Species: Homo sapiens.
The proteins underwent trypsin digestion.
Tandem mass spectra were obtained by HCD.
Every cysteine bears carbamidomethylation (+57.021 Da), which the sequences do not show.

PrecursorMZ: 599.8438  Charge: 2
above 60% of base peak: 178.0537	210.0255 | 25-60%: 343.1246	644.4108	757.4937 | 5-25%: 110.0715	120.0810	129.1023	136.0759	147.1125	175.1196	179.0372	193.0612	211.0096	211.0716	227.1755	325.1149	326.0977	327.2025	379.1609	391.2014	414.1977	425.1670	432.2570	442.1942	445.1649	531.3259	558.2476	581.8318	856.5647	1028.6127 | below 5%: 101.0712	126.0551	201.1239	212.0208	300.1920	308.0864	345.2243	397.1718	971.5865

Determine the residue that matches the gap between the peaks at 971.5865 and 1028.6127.
It works out to 57.0262, which fits glycine (G) (residue mass 57.0215).

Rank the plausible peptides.
(+42.01)-QGDVILVSGIR - 0.99

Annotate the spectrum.
y1 = 175.1196 | y3 = 345.2243 | y4 = 432.2570 | y5 = 531.3259 | y6 = 644.4108 | y7 = 757.4937 | y8 = 856.5647 | y9 = 971.5865 | y10 = 1028.6127 | b3 = 343.1246 | b4 = 442.1942 | b2-NH3 = 211.0716 | b3-H2O = 325.1149 | b3-NH3 = 326.0977 | b4-NH3 = 425.1670 | a4 = 414.1977 | internal IL = 227.1755 | internal LVS = 300.1920 | immonium Q = 101.0712

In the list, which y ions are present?
y1, y3, y4, y5, y6, y7, y8, y9 and y10.

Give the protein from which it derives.
Nuclear pore membrane glycoprotein 210-like (NUP210L, Q5VU65), residues 213 to 223.

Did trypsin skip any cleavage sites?
No site was missed.